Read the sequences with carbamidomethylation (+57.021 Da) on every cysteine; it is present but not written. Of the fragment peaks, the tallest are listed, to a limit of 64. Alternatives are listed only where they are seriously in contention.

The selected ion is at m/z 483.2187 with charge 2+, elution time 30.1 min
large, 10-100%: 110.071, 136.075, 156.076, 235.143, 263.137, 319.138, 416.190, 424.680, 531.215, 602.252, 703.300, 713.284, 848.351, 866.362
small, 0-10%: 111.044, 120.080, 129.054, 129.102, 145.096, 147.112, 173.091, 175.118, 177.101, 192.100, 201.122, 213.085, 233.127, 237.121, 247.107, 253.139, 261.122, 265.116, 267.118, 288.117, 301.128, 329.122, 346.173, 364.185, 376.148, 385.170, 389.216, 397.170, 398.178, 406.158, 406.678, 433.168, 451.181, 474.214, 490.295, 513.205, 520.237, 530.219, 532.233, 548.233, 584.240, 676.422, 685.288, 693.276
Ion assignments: 156.076 y1, 319.138 y2, 416.190 y3, 531.215 y4, 602.252 y5, 703.300 y6, 866.362 y7, 263.137 b2, 364.185 b3, 301.128 y2-H2O, 398.178 y3-H2O, 513.205 y4-H2O, 584.240 y5-H2O, 685.288 y6-H2O, 848.351 y7-H2O, 424.680 y7-H2O^2, 346.173 b3-H2O, 532.233 b5-H2O, 235.143 a2, 474.214 precursor-H2O^2, 145.096 internal-TA-CO, 173.091 internal-TA, 213.085 internal-DP, 233.127 internal-PY-CO, 237.121 internal-YT-CO, 247.107 internal-YT-H2O, 261.122 internal-PY, 265.116 internal-YT, 288.117 internal-TAD, 376.148 internal-DPY, 385.170 internal-TADP, 451.181 internal-YTAD, 110.071 H immonium, 136.075 Y immonium
Proposed peptide: VYTADPYH
Assignment confidence: 99%
Modifications: none | Elemental formula: C45H60N10O14 | Calculated monoisotopic mass: 964.4290 Da | Mass error: -6.4 ppm | Cleavages seen: 7 of 7 | Protein match: RNA binding protein fox-1 homolog 2 (RBFOX2, O43251) | Precursor neutral mass: 964.423 Da

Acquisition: Biological source: Homo sapiens. These are HCD spectra.